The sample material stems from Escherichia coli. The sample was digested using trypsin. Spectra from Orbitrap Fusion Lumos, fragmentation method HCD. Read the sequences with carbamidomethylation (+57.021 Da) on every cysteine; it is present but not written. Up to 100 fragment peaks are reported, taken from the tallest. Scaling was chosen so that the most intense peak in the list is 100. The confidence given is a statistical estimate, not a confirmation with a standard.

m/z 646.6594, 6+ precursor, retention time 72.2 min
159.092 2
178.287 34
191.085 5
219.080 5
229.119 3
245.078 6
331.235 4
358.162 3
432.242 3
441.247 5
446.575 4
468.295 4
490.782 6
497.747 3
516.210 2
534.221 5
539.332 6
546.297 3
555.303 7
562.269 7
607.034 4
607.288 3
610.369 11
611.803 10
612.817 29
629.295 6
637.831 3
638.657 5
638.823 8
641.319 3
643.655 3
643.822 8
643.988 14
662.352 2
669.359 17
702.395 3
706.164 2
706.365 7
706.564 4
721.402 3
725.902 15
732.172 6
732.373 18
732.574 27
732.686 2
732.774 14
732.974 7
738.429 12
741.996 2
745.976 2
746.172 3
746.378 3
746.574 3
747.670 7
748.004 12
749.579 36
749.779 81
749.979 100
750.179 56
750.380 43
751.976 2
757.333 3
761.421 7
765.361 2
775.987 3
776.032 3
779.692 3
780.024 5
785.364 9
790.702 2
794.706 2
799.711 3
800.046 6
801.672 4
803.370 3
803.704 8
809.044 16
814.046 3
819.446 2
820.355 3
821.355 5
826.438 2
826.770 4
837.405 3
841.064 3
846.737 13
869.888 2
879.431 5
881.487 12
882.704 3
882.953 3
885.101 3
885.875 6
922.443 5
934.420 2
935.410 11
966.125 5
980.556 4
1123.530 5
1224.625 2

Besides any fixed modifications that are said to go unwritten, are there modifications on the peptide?
Yes (methylation on E27).

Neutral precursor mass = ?
3873.913 Da, obtained as 6 × (m/z − 1.00728).

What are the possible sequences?
#1 MSMGHEVVGHWFNEEVKENLALLDEVE[+14.0157]QAAHALK	highly likely, 90%

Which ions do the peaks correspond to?
331.24 = y3 +ALK; 468.30 = y4 +H; 539.33 = y5 +A; 610.37 = y6 +A; 738.43 = y7 +Q; 881.49 = y8 +E[+14.0157]; 441.25 = y8++; 980.56 = y9 +V; 490.78 = y9++; 555.30 = y10++ +E; 1224.63 = y11 +D; 612.82 = y11++; 669.36 = y12++ +L; 446.58 = y12+++; 725.90 = y13++ +L; 761.42 = y14++ +A; 702.40 = y19+++; 826.44 = y22+++ +NEE; 219.08 = b2 +MS; 821.36 = b14++; 885.88 = b15++ +E; 935.41 = b16++ +V; 747.67 = b19+++ +KEN; 785.36 = b20+++ +L; 809.04 = b21+++ +A; 846.74 = b22+++ +L; 721.40 = y7-NH3; 432.24 = y8-H2O++; 546.30 = y10-H2O++; 191.09 = a2; 643.66 = parent-H2O^6; 643.82 = parent-NH3^6; 358.16 = internal EEV; 159.09 = immonium W; 643.99 = parent-NH3^6 isotope; 748.00 = b19+++ isotope; 826.77 = y22+++ isotope

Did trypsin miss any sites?
1, namely after K17.

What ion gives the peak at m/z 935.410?
m/z 935.410 is labelled b16++, which refers to the first 16 residues (MSMGHEVVGHWFNEEV), charge 2+.